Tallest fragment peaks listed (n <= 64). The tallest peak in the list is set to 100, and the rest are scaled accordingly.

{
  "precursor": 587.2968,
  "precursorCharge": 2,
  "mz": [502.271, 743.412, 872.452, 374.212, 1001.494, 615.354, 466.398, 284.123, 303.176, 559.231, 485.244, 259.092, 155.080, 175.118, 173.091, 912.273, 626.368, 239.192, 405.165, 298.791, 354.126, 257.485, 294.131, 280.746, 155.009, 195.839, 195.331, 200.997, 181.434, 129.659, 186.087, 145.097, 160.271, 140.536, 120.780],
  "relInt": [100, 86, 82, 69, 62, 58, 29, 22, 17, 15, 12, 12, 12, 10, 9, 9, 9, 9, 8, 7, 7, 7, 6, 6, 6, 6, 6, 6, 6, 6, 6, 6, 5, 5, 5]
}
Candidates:
#1 ATEEQIQAQR (very strong, 99%)
Molecular formula: C47H80N16O19
Calculated monoisotopic mass: 1172.5786 Da
Mass error: +0.4 ppm
Share of listed intensity explained: 79%
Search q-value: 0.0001
Observed mass: 1172.579 Da
Peak identities:
ion	m/z
y4	502.271
y6	743.412
y7	872.452
y3	374.212
y8	1001.494
y5	615.354
b3-H2O	284.123
y2	303.176
b5	559.231
y4-NH3	485.244
int. EE	259.092
b2-H2O	155.080
y1	175.118
b2	173.091
a2	145.097

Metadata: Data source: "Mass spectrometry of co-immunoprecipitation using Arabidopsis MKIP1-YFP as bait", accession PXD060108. The sample was obtained from Arabidopsis thaliana. Soluble leaf proteins immunoprecipitated with anti-YFP µMACS beads; TCA precipitation, microwave trypsin digestion, optional Phoenix cleanup; nanoAcquity C18 90-min gradient, Q Exactive DDA top12 HCD; MaxQuant. Experimental condition: strain: Col-0; extract: anti-YFP co-immunoprecipitate. Digestion: trypsin. Spectra were acquired on Q Exactive. The peak lists were processed by MaxQuant, which moves fragments of known charge to their 1+ m/z.